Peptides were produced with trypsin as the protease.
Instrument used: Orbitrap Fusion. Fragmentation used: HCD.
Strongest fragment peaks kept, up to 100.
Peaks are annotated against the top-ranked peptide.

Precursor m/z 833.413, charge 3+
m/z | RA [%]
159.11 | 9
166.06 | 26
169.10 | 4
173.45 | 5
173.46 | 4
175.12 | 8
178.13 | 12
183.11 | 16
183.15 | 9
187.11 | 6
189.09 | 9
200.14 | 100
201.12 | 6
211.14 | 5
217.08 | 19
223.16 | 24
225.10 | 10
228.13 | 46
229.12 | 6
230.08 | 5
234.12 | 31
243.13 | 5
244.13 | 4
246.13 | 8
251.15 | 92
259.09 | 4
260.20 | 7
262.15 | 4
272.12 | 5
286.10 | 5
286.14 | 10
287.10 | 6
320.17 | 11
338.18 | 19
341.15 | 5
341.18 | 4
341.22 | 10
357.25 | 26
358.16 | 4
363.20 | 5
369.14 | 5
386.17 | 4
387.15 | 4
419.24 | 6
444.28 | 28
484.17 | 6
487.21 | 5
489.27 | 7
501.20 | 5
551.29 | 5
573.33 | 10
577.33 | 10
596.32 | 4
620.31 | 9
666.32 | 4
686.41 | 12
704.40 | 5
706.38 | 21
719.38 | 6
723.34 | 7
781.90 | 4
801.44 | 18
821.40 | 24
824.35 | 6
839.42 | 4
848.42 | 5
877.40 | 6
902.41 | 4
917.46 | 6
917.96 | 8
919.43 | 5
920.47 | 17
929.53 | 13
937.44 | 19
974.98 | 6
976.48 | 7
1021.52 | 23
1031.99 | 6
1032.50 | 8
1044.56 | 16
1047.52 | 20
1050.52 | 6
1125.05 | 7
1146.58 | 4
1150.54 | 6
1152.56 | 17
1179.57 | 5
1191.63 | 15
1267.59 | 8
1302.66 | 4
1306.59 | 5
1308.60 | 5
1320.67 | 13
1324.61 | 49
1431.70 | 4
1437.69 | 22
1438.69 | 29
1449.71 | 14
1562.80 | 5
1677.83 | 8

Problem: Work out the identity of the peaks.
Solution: 223.16 (a2), 251.15 (b2), 260.20 (y2), 272.12 (GVD internal), 320.17 (b3-H2O), 338.18 (b3), 357.25 (y3), 358.16 (DLE internal), 386.17 (NGVD internal), 419.24 (b4-H2O), 444.28 (y4), 487.21 (DLEE internal), 551.29 (b5), 573.33 (y5), 596.32 (y10^2), 686.41 (y6), 781.90 (y13^2), 801.44 (y7), 839.42 (y14^2), 917.46 (y16^2), 917.96 (y16^2 iso1), 919.43 (b9-NH3), 929.53 (y8), 1044.56 (y9), 1191.63 (y10), 1302.66 (y11-H2O), 1320.67 (y11), 1431.70 (y12-H2O), 1449.71 (y12), 1562.80 (y13), 1677.83 (y14)

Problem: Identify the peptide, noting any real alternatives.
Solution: LHSVNNGVDLEEFDKDIESPIK
Confidence: 90%
Other contenders: none found
Looks chimeric with: NIIGDMTVDETLTSR (2+), giving 175.12 (y1), 228.13 (b2), 262.15 (y2), 341.22 (b3), 363.20 (y3), 577.33 (y5), 706.38 (y6), 821.40 (y7), 920.47 (y8), 1021.52 (y9), 1152.56 (y10), 1267.59 (y11), 1324.61 (y12), 1437.69 (y13)